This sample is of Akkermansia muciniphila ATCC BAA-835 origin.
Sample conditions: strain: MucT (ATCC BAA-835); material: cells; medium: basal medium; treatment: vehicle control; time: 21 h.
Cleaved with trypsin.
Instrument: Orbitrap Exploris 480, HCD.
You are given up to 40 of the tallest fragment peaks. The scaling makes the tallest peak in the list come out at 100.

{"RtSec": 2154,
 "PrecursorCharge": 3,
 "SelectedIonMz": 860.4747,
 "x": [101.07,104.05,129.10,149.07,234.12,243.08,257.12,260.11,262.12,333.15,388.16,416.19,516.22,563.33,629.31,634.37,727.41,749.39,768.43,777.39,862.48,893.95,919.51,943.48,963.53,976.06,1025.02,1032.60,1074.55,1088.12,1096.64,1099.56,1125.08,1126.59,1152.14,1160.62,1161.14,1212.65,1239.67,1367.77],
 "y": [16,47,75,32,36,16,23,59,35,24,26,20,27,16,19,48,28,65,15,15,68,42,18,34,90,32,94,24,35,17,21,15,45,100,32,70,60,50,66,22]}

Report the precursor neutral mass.
2578.402 Da, obtained as 3 × (m/z − 1.00728).

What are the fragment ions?
- y5, 563.33
- y6, 634.37
- y7, 749.39
- y8, 862.48
- y9, 963.53
- y10, 1126.59
- y11, 1239.67
- y12, 1367.77
- y16++, 919.51
- y17++, 976.06
- y18++, 1032.60
- y19++, 1096.64
- b2, 260.11
- b3, 388.16
- b4, 516.22
- b5, 629.31
- b9, 1099.56
- b10, 1212.65
- b12++, 727.41
- y19-NH3++, 1088.12
- y20-NH3++, 1152.14
- b2-NH3, 243.08
- internal-QQ, 257.12
- imm(Q), 101.07
- imm(M), 104.05

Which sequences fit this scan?
MQQQILDKNIKLYTIDAFAVAR, probability 0.99

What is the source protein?
Pyruvate flavodoxin/ferredoxin oxidoreductase domain protein (Amuc_0799, B2UQ98), residues 542 to 563.